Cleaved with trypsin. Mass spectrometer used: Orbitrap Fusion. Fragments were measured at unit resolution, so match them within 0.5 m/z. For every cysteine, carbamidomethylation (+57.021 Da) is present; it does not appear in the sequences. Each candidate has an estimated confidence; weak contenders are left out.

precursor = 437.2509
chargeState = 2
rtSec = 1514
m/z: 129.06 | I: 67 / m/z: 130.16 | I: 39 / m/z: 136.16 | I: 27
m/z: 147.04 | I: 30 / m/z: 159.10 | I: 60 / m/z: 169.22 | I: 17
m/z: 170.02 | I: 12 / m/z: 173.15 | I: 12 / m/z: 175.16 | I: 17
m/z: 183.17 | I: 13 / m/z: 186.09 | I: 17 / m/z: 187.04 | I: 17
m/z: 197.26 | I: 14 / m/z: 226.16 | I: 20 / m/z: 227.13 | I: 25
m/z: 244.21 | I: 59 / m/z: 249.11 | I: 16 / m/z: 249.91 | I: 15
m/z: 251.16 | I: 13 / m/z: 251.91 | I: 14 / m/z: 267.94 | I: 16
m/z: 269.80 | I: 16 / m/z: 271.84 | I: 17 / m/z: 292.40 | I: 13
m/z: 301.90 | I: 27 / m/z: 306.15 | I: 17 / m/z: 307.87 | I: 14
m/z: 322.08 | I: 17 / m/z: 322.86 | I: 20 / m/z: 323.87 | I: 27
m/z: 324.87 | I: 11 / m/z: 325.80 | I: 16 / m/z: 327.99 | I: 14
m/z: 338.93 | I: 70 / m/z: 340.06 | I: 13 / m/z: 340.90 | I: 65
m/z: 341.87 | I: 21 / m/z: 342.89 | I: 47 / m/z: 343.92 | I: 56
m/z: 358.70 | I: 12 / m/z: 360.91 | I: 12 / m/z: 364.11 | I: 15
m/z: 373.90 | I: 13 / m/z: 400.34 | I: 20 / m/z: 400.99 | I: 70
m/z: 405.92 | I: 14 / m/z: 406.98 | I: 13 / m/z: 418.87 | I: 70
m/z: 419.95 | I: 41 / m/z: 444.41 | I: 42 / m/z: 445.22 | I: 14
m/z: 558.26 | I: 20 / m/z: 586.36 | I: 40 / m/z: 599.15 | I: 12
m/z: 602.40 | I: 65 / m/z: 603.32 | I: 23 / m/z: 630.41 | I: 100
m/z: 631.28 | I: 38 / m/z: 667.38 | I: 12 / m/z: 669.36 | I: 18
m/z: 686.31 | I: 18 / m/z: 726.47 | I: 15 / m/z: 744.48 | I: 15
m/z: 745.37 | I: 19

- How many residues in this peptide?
  It contains 7 residues.

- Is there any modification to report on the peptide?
  None to report.

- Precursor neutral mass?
  872.487 Da. Working: subtract the proton mass 1.00728 from the m/z, then multiply by 2.

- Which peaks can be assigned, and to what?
  147.04 y_1; 630.41 y_5; 444.41 b_4; 129.06 y_1-H2O; 227.13 b_2-NH3; 226.16 b_2-H2O or y_2-H2O; 244.21 y_2 or b_2; 159.10 imm W; 445.22 b_4 13C; 631.28 y_5 13C

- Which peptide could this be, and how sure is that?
  SRVTWPK
Certainty: probable, 90%

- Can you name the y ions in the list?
  y1 and y5.